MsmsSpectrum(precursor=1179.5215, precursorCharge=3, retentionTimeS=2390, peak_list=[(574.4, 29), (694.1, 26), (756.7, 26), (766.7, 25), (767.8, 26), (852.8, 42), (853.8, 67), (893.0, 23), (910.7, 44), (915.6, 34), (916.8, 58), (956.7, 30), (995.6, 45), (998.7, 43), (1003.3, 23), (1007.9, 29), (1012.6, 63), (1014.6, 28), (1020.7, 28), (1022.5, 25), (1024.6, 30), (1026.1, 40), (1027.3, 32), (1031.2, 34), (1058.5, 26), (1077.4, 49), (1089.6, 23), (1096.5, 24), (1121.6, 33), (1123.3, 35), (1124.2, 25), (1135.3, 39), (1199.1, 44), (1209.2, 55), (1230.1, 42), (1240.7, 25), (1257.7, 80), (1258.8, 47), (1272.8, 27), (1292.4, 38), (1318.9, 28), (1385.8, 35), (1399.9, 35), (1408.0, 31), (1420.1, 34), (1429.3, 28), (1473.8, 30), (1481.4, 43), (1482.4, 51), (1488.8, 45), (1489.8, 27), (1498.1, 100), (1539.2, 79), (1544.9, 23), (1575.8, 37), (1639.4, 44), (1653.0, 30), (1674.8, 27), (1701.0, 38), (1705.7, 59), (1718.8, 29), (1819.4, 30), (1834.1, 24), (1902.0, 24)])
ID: GLAEGDHGFHVHQFGDN(+0.98)TQGC(+57.02)TSAGPHFNPESK (30%); alternatively GLAEGDHGFHVHQFGDNTQ(+0.98)GC(+57.02)TSAGPHFNPESK (25%); alternatively GLAEGDHGFHVHQFGDNTQGC(+57.02)TSAGPHFN(+0.98)PESK (20%); alternatively GLAEGDHGFHVHQFGDNTQGC(+57.02)TSAGPHFNPESK with an M+1 precursor (10%); alternatively none of these (15%)
Species: Sus scrofa
Precursor neutral mass: 3535.543 Da
Fragment matches, taking the likeliest candidate: 574.4 -> y5, 852.8 -> b16++, 910.7 -> b17++, 916.8 -> y17++, 1003.3 -> y19++, 1012.6 -> y9, 1209.2 -> y22++, 1257.7 -> b12, 1385.8 -> b13, 1429.3 -> y26++, 1482.4 -> b28++, 1488.8 -> y14, 1489.8 -> y14 isotope, 1498.1 -> y27++, 1539.2 -> b29++, 1674.8 -> y31-H2O++

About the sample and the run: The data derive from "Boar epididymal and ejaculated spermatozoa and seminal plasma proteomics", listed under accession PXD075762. Organism of origin: Sus scrofa domesticus. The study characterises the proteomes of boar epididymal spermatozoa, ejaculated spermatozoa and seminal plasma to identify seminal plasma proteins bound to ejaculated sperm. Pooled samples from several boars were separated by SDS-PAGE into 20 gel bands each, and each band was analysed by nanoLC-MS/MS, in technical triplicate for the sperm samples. Recorded for this sample: strain: Pietrain; material: epididymal spermatozoa; health: mature fertile; fraction: gel band 17; extract: SDS extraction, SDS-PAGE in-gel tryptic digest. Proteolytic enzyme: trypsin. Mass spectrometer LTQ Orbitrap Velos, fragmentation CID. Fragment m/z values are accurate only to about 0.5.